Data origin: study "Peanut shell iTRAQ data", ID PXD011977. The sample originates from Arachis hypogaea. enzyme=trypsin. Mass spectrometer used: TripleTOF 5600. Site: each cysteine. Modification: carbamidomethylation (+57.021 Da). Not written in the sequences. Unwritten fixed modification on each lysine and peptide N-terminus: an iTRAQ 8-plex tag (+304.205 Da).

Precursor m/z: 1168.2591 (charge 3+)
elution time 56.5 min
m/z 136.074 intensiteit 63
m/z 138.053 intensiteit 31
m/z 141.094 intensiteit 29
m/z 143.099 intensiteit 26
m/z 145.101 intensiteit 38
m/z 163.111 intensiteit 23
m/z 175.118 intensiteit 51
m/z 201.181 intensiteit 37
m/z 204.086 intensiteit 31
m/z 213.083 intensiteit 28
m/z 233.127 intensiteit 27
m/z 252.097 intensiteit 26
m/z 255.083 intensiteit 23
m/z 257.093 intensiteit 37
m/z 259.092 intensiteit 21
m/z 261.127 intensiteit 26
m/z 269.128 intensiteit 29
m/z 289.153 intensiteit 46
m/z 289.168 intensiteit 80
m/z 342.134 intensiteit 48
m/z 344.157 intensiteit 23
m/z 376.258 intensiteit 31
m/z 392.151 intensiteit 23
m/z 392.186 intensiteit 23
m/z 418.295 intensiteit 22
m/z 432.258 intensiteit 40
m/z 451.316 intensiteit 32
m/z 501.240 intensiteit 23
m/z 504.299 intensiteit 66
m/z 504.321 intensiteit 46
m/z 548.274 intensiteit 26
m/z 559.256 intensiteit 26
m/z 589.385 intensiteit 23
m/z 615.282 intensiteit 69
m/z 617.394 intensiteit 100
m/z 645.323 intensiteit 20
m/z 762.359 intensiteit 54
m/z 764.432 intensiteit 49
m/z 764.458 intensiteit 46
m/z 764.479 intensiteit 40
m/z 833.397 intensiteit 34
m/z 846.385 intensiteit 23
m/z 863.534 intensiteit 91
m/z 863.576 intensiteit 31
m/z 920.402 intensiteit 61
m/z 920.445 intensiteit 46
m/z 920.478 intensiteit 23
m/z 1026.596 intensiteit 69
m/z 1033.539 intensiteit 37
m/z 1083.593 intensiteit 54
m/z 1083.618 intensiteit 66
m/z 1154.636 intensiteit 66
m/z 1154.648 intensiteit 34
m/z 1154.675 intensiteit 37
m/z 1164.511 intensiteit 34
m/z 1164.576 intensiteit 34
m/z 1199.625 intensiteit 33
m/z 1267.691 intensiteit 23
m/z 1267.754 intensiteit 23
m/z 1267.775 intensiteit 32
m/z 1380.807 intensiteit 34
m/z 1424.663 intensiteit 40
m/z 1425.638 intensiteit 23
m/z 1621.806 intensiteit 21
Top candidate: AQIFVYGALIQGTAPDEPYMISAFGGPDGGR
Posterior probability: 0.99
Could also be: none
Mods: only the fixed ones | Elemental formula: C152[13C]7H240N39[15N]O47S | Monoisotopic mass: 3501.7545 Da | Error: +0.3 ppm | Explained intensity: 38% | Precursor neutral mass: 3501.755 Da | Order taken from the database: A1-Q2, Q11-E17, P18-S22, P27-D28
Fragment matches:
136.074 → imm. Y
175.118 → y1
289.168 → y3
501.240 → y5
504.299 → b2
615.282 → y7
617.394 → b3
762.359 → y8
764.458 → b4
833.397 → y9
863.534 → b5
1026.596 → b6
1083.618 → b7
1154.648 → b8
1267.754 → b9
1380.807 → b10
1424.663 → y14